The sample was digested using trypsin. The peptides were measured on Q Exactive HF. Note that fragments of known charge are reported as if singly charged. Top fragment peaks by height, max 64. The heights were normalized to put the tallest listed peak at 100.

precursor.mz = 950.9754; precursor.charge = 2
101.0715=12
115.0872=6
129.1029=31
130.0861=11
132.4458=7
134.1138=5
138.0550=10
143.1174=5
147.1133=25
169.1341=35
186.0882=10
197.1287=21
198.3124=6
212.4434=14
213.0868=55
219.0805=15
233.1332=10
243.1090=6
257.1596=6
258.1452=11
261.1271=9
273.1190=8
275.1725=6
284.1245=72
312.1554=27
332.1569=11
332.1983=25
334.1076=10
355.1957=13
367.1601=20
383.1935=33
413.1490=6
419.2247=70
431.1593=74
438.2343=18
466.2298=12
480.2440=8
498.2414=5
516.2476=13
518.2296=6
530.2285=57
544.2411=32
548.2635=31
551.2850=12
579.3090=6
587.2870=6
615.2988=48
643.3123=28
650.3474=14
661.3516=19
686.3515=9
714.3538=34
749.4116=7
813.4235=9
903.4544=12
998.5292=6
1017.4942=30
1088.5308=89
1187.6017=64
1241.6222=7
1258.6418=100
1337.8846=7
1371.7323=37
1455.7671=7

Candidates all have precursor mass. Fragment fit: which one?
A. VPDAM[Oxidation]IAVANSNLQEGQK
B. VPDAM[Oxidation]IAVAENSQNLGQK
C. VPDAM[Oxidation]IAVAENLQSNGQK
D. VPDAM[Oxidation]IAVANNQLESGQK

Answer: D, VPDAM[Oxidation]IAVANNQLESGQK. Matching the b and y ions to the spectrum gives 17 for A, 16 for B, 16 for C and 19 for D.

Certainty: 0.99
What each peak is: 1258.6418 y12, 1088.5308 y10, 431.1593 int(PDAM[Oxidation]), 284.1245 int(PDA), 419.2247 y4, 1187.6017 y11, 530.2285 b5, 213.0868 int(PD), 1371.7323 y13, 169.1341 a2, 714.3538 b7, 383.1935 b4, 544.2411 int(PDAM[Oxidation]I), 129.1029 y1-H2O, 548.2635 y5, 1017.4942 y9, 643.3123 b6, 312.1554 b3, 147.1133 y1, 332.1983 y3, 197.1287 b2, 661.3516 y6, 219.0805 int(AM[Oxidation]), 650.3474 b7-CH4SO, 355.1957 a4, 466.2298 b5-CH4SO, 101.0715 immonium Q, 903.4544 y8, 258.1452 y2-NH3, 130.0861 y1-NH3, 334.1076 int(DAM[Oxidation]), 233.1332 int(M[Oxidation]I-CO), 186.0882 int(AN), 261.1271 int(M[Oxidation]I), 813.4235 b8, 686.3515 a7, 273.1190 int(SGQ), 1241.6222 y12-NH3, 275.1725 y2, 243.1090 int(NQ), 257.1596 y2-H2O